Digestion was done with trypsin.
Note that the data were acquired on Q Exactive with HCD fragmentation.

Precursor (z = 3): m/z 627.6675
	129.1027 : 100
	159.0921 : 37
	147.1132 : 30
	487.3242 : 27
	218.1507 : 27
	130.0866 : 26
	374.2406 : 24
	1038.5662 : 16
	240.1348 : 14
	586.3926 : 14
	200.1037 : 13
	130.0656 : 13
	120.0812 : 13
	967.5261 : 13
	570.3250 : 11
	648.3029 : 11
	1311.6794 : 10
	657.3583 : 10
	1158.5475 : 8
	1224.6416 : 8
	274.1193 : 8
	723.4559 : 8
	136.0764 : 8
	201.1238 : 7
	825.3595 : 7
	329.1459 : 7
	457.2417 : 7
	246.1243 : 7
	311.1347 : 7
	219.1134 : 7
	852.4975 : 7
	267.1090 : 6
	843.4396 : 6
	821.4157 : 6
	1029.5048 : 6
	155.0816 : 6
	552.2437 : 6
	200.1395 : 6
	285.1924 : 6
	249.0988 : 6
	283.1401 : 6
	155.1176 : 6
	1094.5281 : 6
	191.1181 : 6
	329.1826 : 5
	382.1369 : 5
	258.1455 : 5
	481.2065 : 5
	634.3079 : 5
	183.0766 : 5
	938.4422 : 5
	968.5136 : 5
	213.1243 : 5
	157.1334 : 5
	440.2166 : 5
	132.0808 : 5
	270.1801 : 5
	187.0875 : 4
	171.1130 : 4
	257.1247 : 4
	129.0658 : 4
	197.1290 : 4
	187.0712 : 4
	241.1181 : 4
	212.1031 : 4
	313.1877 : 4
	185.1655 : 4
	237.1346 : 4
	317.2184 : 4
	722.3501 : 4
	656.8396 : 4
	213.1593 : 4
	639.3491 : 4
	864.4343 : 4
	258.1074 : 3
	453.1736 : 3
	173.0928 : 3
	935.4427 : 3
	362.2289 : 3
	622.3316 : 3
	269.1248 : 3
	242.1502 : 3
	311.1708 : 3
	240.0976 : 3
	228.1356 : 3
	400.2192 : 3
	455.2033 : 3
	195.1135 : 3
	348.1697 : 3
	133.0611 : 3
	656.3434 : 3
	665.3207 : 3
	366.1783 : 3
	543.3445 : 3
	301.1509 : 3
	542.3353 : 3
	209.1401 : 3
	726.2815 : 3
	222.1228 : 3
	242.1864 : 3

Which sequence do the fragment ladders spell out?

A precursor at m/z 627.6675 with charge 3+ means a neutral mass of 1879.981 Da.

y ions: C-terminus first, starting mass water plus a proton (19.018):
y1 147.1132: +128.0954 = K
y2 218.1507: +71.0375 = A
y3 317.2184: +99.0677 = V
y4 374.2406: +57.0222 = G
y5 487.3242: +113.0836 = L/I
y6 586.3926: +99.0684 = V
y7 723.4559: +137.0633 = H
y8 852.4975: +129.0416 = E
y9 967.5261: +115.0286 = D
y10 1038.5662: +71.0401 = A
y11 1224.6416: +186.0754 = W
y12 1311.6794: +87.0378 = S
Gap from the last y ion to MH+: 569.31 = a gap (residues unknown)

b ladder (N-terminus first), start = proton (1.007):
b2 258.1455: +257.1382 = a gap, perhaps E + K, or R + T
b3 329.1826: +71.0371 = A
b ion 457.2417: +128.0591 = a gap, perhaps Q, or A + G
b ion 570.3250: +113.0833 = L/I
b ion 657.3583: +87.0333 = S
b ion 843.4396: +186.0813 = W
b ion 1029.5048: +186.0652 = a gap, perhaps W, or A + D, or E + G
b ion 1158.5475: +129.0427 = E

From these steps alone: [257.1382 Da]A[128.0591 Da]LSWADEHVLGVAK. L is written for L/I.

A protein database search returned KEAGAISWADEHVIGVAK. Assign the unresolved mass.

Gap 257.1382 -> KE (257.138)
Gap 128.0591 -> GA (128.059)
Whole peptide: calculated 1879.979 Da, measured 1879.981.

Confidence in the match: high
Assignments:
* 129.0658 = int AG
* 129.1027 = y1-H2O
* 130.0866 = y1-NH3
* 147.1132 = y1
* 159.0921 = imm. W
* 171.1130 = int IG
* 185.1655 = int VI-CO
* 187.0712 = int AD
* 200.1037 = int AGA
* 200.1395 = y2-H2O
* 201.1238 = y2-NH3
* 209.1401 = int HV-CO
* 213.1593 = int VI
* 218.1507 = y2
* 228.1356 = int GVA
* 237.1346 = int HV
* 240.0976 = int EAG-H2O
* 240.1348 = b2-H2O
* 241.1181 = b2-NH3
* 242.1502 = int GAI
* 246.1243 = int SW-CO
* 249.0988 = int EH-H2O
* 258.1074 = int EAG
* 258.1455 = b2
* 267.1090 = int EH
* 270.1801 = int VIG
* 274.1193 = int SW
* 311.1708 = b3-H2O
* 313.1877 = int AGAI
* 317.2184 = y3
* 329.1459 = int EAGA
* 329.1826 = b3
* 348.1697 = int EHV-H2O
* 362.2289 = y7^2
* 366.1783 = int EHV
* 374.2406 = y4
* 382.1369 = int DEH
* 440.2166 = b5-NH3
* 453.1736 = int ADEH
* 457.2417 = b5
* 481.2065 = int DEHV
* 487.3242 = y5
* 542.3353 = a6
* 570.3250 = b6
* 586.3926 = y6
* 639.3491 = b7-H2O
* 648.3029 = b12^2
* 656.3434 = y12^2
* 656.8396 = y12^2 isotope
* 657.3583 = b7
* 723.4559 = y7
* 843.4396 = b8
* 852.4975 = y8
* 967.5261 = y9
* 1029.5048 = b10
* 1038.5662 = y10
* 1158.5475 = b11
* 1224.6416 = y11
* 1311.6794 = y12